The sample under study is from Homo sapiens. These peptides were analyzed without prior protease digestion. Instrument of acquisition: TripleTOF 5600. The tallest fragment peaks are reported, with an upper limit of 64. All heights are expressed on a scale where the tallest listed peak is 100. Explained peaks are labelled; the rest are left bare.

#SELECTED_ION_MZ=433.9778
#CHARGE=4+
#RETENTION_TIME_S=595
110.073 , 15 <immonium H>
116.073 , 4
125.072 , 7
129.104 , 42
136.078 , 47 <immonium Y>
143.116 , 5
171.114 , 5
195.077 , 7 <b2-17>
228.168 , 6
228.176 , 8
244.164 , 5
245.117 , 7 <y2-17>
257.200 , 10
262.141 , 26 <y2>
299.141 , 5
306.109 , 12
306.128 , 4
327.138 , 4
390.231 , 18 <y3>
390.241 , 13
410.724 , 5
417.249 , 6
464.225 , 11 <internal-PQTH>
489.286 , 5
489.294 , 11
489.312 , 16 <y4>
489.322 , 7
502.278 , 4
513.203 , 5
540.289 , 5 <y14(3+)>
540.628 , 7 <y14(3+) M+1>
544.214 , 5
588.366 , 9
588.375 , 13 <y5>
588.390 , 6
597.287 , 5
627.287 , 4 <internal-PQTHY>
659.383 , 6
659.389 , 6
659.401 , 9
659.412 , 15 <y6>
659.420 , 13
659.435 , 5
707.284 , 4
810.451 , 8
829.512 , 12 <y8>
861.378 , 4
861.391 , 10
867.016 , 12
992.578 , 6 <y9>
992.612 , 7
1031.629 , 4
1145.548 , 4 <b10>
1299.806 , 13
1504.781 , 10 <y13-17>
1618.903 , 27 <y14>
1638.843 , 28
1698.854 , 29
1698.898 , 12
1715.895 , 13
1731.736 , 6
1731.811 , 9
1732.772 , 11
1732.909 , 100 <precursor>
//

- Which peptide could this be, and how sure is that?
  NPQTHYYAVAVVKKD, confident

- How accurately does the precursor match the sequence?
  -7.1 ppm, based on a calculated m/z of 433.9809.